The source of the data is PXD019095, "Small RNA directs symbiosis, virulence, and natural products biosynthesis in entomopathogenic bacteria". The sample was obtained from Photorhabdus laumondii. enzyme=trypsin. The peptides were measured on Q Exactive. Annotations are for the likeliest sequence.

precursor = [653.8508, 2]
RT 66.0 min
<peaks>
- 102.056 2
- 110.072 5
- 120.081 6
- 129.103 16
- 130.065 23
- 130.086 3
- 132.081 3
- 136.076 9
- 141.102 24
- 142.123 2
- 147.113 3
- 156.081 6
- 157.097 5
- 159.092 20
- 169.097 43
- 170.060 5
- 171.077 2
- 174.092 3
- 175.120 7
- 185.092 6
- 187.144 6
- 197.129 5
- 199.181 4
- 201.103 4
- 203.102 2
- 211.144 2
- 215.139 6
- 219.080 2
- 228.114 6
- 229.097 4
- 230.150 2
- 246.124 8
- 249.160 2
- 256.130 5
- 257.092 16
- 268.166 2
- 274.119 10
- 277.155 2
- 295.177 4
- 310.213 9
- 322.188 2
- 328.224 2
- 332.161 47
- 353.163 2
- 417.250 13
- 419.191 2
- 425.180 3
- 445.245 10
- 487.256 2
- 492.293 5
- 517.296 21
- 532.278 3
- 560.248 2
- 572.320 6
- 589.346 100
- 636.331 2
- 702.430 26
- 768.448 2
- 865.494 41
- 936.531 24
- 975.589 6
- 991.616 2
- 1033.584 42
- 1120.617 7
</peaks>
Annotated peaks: 120.081: imm. F; 136.076: imm. Y; 141.102: int PA-CO; 157.097: int SP-CO; 159.092: imm. W; 169.097: int PA; 175.120: y_1+; 185.092: int SP; 211.144: int LP; 246.124: a_2+; 249.160: int YL-CO; 256.130: int SPA; 268.166: int LPG; 274.119: b_2+; 277.155: int YL; 295.177: y_5++; 322.188: y_2+; 332.161: int PAY; 353.163: b_3-H2O+; 419.191: int SPAY; 445.245: int PAYL; 492.293: y_4+; 517.296: y_9++; 572.320: y_5-NH3+; 589.346: y_5+; 702.430: y_6+; 865.494: y_7+; 936.531: y_8+; 1033.584: y_9+; 1120.617: y_10+
Peptide matches:
  WSPAYLPGIFR (0.99)
Modified residues: none; Molecular formula: C65H91N15O14; Monoisotopic mass: 1305.6870 Da; Cleavages seen: 9 of 10; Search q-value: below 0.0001; Protein's organism: Photorhabdus laumondii; Measured neutral mass: 1305.687 Da; Order not shown by the fragments: G8-I9